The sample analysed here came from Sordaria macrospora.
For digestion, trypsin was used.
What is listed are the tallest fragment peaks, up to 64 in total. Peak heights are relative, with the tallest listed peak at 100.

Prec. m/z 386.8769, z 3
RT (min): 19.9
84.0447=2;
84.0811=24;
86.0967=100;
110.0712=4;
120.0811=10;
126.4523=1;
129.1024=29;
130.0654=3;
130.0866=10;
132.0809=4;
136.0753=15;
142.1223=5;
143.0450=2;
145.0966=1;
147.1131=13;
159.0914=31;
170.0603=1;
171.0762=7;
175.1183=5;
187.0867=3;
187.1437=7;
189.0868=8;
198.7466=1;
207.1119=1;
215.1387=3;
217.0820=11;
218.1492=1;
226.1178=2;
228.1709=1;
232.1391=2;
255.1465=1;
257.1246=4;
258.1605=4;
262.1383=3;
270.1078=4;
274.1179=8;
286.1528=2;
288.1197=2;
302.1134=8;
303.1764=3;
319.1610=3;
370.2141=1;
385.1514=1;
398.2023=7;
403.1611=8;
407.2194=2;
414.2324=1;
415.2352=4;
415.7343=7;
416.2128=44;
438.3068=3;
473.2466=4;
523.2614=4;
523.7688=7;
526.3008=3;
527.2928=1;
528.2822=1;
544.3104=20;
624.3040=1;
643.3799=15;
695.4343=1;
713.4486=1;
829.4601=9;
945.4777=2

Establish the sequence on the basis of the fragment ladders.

Precursor m/z = 386.8769, charge = 3+, neutral mass = 1157.609 Da.

y series (read from the C-terminus; start 19.018, water plus a proton):
y1 147.1131: +128.0953 = K
y2 262.1383: +115.0252 = D
y3 319.1610: +57.0227 = G
y4 416.2128: +97.0518 = P
y5 544.3104: +128.0976 = K
y6 643.3799: +99.0695 = V
y7 829.4601: +186.0802 = W
From the last y ion to the whole peptide (MH+): 329.16 = an unassigned stretch

What the steps support is <gap 329.16>WVKPGDK; they leave the rest open.

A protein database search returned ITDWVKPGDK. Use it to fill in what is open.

329.16: ITD, 329.159 by calculation
The peptide's calculated mass is 1157.608 Da.

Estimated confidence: high
Fragment matches:
84.0811: K-17 immonium
86.0967: L/I immonium
129.1024: y_1-18
130.0866: y_1-17
147.1131: y_1
159.0914: W immonium
187.1437: a_2
189.0868: int(TD-28)
215.1387: b_2
217.0820: int(TD)
228.1709: int(VK)
258.1605: int(WV-28)
262.1383: y_2
270.1078: int(PGD)
274.1179: int(DW-28)
286.1528: int(WV)
302.1134: int(DW)
319.1610: y_3
385.1514: int(TDW-18)
398.2023: y_4-18
403.1611: int(TDW)
415.2352: y_7^2
416.2128: y_4
523.2614: y_9^2
526.3008: y_5-18
527.2928: y_5-17
544.3104: y_5
643.3799: y_6
829.4601: y_7